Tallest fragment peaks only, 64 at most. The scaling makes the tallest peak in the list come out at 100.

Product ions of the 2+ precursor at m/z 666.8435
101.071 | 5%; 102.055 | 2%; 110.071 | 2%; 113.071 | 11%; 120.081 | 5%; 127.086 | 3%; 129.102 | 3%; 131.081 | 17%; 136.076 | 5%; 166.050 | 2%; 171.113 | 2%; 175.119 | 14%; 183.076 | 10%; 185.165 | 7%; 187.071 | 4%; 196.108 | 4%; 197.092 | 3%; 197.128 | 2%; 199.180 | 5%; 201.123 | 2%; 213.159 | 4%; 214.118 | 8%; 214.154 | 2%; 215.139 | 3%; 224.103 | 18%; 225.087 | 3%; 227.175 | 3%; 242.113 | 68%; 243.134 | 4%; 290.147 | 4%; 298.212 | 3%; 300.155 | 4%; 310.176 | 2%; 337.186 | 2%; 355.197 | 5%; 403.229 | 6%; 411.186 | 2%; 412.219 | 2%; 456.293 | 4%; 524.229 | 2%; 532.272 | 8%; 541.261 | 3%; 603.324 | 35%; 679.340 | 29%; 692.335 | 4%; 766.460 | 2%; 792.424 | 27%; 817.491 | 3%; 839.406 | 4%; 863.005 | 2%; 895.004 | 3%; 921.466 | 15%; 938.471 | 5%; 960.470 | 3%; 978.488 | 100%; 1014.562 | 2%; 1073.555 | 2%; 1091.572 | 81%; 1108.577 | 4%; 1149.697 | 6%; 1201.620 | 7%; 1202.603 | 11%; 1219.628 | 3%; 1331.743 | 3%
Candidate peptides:
  [+42.0106]-AQLGEIFELDR	likely
Neutral mass: 1331.672 Da
Annotated peaks:
  978.49 y8
  1091.57 y9
  242.11 b2
  679.34 y5
  792.42 y6
  224.10 b2-H2O
  921.47 y7
  175.12 y1
  1202.60 y10-NH3
  532.27 y4
  214.12 a2
  1201.62 y10-H2O
  403.23 y3
  355.20 b3
  120.08 imm F
  101.07 imm Q
  290.15 y2
  300.16 int. LGE
  187.07 int. GE
  243.13 int. EI
  541.26 b5
  215.14 int. EI-CO
  225.09 b2-NH3
  960.47 y8-H2O
  1219.63 y10
  102.06 imm E
  412.22 b4
  1073.56 y9-H2O
  337.19 b3-H2O
  171.11 int. LG
  524.23 b5-NH3

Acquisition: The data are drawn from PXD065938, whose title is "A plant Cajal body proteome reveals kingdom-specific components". The sample was taken from Nicotiana benthamiana. The digest was prepared with trypsin. Peaks come from MaxQuant's processed lists, in which most multiply charged fragments are given as 1+.